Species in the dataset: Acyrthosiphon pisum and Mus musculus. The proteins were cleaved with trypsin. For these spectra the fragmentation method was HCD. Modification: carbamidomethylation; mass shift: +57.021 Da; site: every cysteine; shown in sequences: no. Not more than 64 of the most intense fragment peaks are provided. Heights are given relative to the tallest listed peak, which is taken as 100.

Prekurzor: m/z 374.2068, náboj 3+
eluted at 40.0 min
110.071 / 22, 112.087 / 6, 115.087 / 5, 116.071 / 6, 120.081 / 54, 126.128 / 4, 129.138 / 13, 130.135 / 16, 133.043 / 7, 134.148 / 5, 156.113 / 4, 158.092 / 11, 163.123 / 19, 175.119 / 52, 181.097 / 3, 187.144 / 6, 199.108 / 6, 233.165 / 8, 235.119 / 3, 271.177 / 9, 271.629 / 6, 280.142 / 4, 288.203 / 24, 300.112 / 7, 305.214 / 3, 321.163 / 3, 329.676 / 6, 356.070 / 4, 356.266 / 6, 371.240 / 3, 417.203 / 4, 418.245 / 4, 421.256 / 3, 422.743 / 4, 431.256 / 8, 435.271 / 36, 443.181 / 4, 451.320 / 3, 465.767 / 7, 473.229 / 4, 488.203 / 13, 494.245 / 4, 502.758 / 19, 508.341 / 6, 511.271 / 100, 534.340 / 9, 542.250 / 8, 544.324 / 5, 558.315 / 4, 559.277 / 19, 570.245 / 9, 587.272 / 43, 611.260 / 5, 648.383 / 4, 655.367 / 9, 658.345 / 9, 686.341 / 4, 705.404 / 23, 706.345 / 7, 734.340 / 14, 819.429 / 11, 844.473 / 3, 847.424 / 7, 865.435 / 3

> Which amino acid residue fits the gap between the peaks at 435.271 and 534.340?
Here the gap is 99.069, a match for valine (V) with its residue mass of 99.068.

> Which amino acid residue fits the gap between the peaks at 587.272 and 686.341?
Gap of 99.069 observed, consistent with residue mass 99.068 for valine (V).

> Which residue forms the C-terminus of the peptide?
R, arginine.

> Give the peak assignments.
175.119: y1
288.203: y2
435.271: y3
534.340: y4
648.383: y5
705.404: y6
431.256: y7++
511.271: y8++
473.229: b4
587.272: b5
686.341: b6
158.092: y1-NH3
271.177: y2-NH3
418.245: y3-NH3
844.473: y7-NH3
422.743: y7-NH3++
502.758: y8-NH3++
570.245: b5-NH3
559.277: a5
658.345: a6
488.203: CRGN internal
112.087: imm(R-NH3)
120.081: imm(F)
133.043: imm(C(cam))

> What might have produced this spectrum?
* VCRGNVFLR: firm, 99%

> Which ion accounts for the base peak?
The peak at m/z 511.271 is the ion y8++, which here means the last 8 residues (CRGNVFLR), charge 2+.

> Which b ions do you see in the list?
b4, b5 and b6.

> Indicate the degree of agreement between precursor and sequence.
A theoretical m/z of 374.2063 puts the error at +1.3 ppm.

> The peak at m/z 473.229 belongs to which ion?
The signal at m/z 473.229 corresponds to b4, namely the first 4 residues (VCRG), charge 1+.